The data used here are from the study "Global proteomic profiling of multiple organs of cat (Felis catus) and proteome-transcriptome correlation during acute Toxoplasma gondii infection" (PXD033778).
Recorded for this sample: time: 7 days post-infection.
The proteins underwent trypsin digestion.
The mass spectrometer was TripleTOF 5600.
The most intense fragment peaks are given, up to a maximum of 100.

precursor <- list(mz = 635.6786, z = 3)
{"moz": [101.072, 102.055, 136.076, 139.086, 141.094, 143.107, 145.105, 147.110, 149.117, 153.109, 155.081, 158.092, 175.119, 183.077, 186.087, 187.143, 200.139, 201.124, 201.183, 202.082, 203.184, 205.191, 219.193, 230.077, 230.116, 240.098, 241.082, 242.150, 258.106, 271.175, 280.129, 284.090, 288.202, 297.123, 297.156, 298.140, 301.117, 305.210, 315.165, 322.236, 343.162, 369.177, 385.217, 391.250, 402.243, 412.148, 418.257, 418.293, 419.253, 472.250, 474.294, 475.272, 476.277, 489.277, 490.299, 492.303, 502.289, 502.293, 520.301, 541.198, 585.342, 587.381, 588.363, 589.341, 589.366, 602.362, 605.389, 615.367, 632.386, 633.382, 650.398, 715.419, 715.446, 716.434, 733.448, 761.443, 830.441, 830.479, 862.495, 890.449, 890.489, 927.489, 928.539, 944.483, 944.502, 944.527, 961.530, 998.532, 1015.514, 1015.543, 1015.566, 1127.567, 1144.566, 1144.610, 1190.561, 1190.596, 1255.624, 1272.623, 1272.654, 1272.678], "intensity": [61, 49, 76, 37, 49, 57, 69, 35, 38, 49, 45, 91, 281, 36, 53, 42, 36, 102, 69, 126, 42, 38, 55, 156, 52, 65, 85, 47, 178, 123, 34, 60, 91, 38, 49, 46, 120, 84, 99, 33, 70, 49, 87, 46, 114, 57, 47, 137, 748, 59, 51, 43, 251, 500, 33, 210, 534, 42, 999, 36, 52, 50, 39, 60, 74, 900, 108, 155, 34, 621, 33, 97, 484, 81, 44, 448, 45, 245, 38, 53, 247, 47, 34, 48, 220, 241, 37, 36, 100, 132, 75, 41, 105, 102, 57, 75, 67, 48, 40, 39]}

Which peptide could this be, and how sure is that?
[+304.2054]-NTLQEANDILSNLR, firm

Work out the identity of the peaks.
  520.301 b2
  602.362 y5
  419.253 b1
  633.382 b3
  489.277 y4
  715.446 y6
  761.443 b4
  175.119 y1
  890.489 b5
  830.479 y7
  944.527 y8
  944.502 b6-NH3
  492.303 a2
  258.106 internal-QE
  230.077 internal-ND
  615.367 b3-H2O
  1015.543 y9
  202.082 internal-SN
  271.175 y2-NH3
  301.117 internal-AND
  402.243 y3
  605.389 a3
  201.124 internal-LS
  1144.610 y10
  315.165 internal-LSN
  288.202 y2
  158.092 y1-NH3
  385.217 y3-NH3
  305.210 intact tag
  1190.596 b8
  343.162 internal-NDI
  1255.624 y11-NH3
  240.098 internal-QE-H2O
  101.072 imm(Q)
  472.250 y4-NH3
  186.087 internal-AN
  585.342 y5-NH3
  297.156 internal-LSN-H2O
  102.055 imm(E)
  927.489 y8-NH3
  242.150 internal-LQ
  733.448 a4
  502.293 b2-H2O
  1127.567 y10-NH3
  1272.654 y11
  862.495 a5
  961.530 b6
  998.532 y9-NH3

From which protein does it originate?
Laminin subunit gamma 1 (LAMC1, A0ABI7WDT1), residues 1324 to 1337.

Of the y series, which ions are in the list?
y1, y2, y3, y4, y5, y6, y7, y8, y9, y10 and y11.